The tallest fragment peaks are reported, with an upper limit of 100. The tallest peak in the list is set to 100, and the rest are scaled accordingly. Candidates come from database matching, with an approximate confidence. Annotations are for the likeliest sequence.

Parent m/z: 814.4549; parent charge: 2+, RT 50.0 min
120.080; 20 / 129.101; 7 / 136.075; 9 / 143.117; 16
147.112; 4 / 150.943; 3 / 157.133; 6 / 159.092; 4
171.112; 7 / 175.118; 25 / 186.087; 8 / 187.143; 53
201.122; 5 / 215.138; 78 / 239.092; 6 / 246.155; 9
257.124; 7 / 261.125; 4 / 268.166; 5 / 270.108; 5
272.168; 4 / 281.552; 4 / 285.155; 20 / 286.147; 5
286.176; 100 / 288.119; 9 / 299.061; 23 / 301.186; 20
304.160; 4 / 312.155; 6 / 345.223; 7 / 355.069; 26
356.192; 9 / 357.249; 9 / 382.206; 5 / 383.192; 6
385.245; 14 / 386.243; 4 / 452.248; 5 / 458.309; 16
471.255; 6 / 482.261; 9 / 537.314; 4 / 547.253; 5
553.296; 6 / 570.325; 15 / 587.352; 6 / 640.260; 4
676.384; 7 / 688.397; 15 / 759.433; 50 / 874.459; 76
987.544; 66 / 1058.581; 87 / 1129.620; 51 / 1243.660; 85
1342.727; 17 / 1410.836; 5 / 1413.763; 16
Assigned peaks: 143.117 internal AV-CO, 171.112 internal AV, 175.118 y1+, 186.087 internal NA, 187.143 a2+, 215.138 b2+, 246.155 y2+, 257.124 internal NAA, 268.166 b3-H2O+, 270.108 internal DAT-H2O, 285.155 internal AVN, 286.176 b3+, 288.119 internal DAT, 345.223 y3+, 356.192 internal AVNA, 357.249 a4+, 385.245 b4+, 458.309 y4+, 482.261 b5-NH3+, 553.296 b6-NH3+, 570.325 b6+, 587.352 y5+, 688.397 y6+, 759.433 y7+, 874.459 y8+, 987.544 y9+, 1058.581 y10+, 1129.620 y11+, 1243.660 y12+, 1342.727 y13+, 1413.763 y14+
Shortlist:
1. TLAVNAALDATELVAR (0.99)
Mods: none
Calculated mass: 1626.8941 Da
Measured neutral mass: 1626.895 Da
Residues the ladder does not order: T1-L2

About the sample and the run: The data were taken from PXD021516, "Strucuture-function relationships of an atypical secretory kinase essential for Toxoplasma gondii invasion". Organism(s): Toxoplasma gondii GT1. Digested with trypsin. Instrument = Q Exactive Plus.